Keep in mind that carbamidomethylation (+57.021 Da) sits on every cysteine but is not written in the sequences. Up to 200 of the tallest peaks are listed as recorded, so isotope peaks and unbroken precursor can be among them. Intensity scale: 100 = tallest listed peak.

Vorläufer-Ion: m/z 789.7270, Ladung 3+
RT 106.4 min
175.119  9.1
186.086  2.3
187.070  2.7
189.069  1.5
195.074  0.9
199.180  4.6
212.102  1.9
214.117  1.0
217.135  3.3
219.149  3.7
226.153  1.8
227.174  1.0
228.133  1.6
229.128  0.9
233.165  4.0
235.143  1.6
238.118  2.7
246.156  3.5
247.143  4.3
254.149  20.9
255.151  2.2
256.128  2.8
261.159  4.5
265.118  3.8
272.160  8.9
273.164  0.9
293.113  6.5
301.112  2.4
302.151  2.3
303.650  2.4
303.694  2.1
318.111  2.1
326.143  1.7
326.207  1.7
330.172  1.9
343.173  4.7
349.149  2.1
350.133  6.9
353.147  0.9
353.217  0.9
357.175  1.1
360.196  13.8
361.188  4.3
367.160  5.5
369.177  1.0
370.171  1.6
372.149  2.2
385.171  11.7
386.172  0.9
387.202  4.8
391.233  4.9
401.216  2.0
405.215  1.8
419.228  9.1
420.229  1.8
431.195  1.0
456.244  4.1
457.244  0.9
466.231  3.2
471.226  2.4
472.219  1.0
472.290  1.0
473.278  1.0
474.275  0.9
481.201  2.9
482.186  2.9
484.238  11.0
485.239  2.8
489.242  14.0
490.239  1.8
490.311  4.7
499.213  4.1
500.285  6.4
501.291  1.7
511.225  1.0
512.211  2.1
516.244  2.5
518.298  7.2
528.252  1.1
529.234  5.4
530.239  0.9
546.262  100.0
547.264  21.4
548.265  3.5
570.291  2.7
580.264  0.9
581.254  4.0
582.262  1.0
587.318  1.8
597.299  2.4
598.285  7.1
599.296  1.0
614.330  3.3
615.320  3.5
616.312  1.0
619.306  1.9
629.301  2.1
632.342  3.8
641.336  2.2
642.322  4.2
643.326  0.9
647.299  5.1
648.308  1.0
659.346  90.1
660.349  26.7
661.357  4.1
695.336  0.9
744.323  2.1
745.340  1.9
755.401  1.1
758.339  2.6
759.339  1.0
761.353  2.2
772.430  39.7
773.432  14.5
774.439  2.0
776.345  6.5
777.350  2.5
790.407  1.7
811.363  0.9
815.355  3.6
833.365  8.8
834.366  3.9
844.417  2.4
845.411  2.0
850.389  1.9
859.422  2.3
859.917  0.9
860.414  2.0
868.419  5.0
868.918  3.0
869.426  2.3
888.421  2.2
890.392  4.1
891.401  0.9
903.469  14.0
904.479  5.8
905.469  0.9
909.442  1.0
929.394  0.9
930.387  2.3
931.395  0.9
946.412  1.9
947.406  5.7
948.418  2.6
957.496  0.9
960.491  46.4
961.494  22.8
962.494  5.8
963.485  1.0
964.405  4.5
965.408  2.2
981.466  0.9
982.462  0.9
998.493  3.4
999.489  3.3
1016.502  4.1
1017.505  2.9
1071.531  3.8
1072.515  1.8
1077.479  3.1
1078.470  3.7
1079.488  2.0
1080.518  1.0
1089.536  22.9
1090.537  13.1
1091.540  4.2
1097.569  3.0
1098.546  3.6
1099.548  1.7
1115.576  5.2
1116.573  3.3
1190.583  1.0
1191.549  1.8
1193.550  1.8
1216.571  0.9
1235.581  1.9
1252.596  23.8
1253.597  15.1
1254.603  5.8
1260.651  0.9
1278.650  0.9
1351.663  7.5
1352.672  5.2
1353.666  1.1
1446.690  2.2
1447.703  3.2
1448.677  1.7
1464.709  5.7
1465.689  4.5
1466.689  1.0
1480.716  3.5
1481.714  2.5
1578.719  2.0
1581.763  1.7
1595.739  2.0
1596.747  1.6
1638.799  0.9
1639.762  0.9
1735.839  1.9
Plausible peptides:
* GTIFVNPGTEVYEGMIIGENAR (confidence 99%)
Modifications: none
Intensity explained: 79%
Bond coverage: 18 of 21
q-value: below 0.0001
Source protein: Large ribosomal subunit assembly factor BipA (typA, A0AAX1JZJ9)
Location: 513-534
Order not shown by the fragments: G1-I3, P7-G8
Fragment matches: 175.12 [y1], 186.09 [internal-NA], 187.07 [internal-EG], 189.07 [internal-GM], 199.18 [internal-II-CO], 212.10 [internal-NP], 214.12 [internal-VN], 219.15 [internal-FV-CO], 227.17 [internal-II], 229.13 [y2-NH3], 233.17 [internal-IF-CO], 238.12 [internal-PGT-H2O], 246.16 [y2], 247.14 [internal-FV], 254.15 [b3-H2O], 255.15 [b3-H2O M+1], 256.13 [internal-PGT], 261.16 [internal-IF], 265.12 [y5-NH3^2+], 272.16 [b3], 273.16 [b3 M+1], 293.11 [internal-YE], 301.11 [internal-GEN], 302.15 [internal-GMI], 318.11 [internal-EGM], 343.17 [y3-NH3], 350.13 [internal-YEG], 360.20 [y3], 361.19 [internal-FVN], 370.17 [internal-NPGT], 372.15 [internal-GENA], 385.17 [internal-PGTE], 386.17 [internal-PGTE M+1], 391.23 [a4], 401.22 [b4-H2O], 419.23 [b4], 420.23 [b4 M+1], 431.20 [internal-EGMI], 471.23 [y4-H2O], 472.22 [y4-NH3], 484.24 [internal-PGTEV], 485.24 [internal-PGTEV M+1], 489.24 [y4], 500.29 [b5-H2O], 501.29 [b5-H2O M+1], 518.30 [b5], 528.25 [y5-H2O], 529.23 [y5-NH3], 530.24 [y5-NH3 M+1], 546.26 [y5], 547.26 [y5 M+1], 548.27 [y5 M+2], 614.33 [b6-H2O], 632.34 [b6], 641.34 [y6-H2O], 642.32 [y6-NH3], 643.33 [y6-NH3 M+1], 647.30 [internal-PGTEVY], 648.31 [internal-PGTEVY M+1], 659.35 [y6], 660.35 [y6 M+1], 661.36 [y6 M+2], 755.40 [y7-NH3], 772.43 [y7], 773.43 [y7 M+1], 774.44 [y7 M+2], 868.42 [y16^2+], 868.92 [y16^2+ M+1], 869.43 [y16^2+ M+2], 903.47 [y8], 904.48 [y8 M+1], 960.49 [y9], 961.49 [y9 M+1], 962.49 [y9 M+2], 998.49 [b10-H2O], 999.49 [b10-H2O M+1], 1016.50 [b10], 1017.51 [b10 M+1], 1071.53 [y10-H2O], 1072.52 [y10-NH3], 1089.54 [y10], 1090.54 [y10 M+1], 1091.54 [y10 M+2], 1097.57 [b11-H2O], 1098.55 [b11-NH3], 1099.55 [b11-NH3 M+1], 1115.58 [b11], 1116.57 [b11 M+1], 1235.58 [y11-NH3], 1252.60 [y11], 1253.60 [y11 M+1], 1254.60 [y11 M+2], 1351.66 [y12], 1352.67 [y12 M+1], 1353.67 [y12 M+2], 1446.69 [b14-H2O], 1447.70 [b14-H2O M+1], 1464.71 [b14], 1480.72 [y13], 1481.71 [y13 M+1], 1578.72 [b15-NH3], 1581.76 [y14], 1595.74 [b15], 1596.75 [b15 M+1], 1735.84 [y16]

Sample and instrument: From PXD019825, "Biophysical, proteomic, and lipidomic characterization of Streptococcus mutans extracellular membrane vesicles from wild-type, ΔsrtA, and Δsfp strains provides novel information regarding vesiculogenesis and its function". Sampled organism(s): Streptococcus mutans serotype C. Experimental condition: material: cytoplasmic membrane; medium: Terleckyj defined medium; genotype: wild type. The protein sample was treated with trypsin for digestion. Source instrument: Q Exactive HF.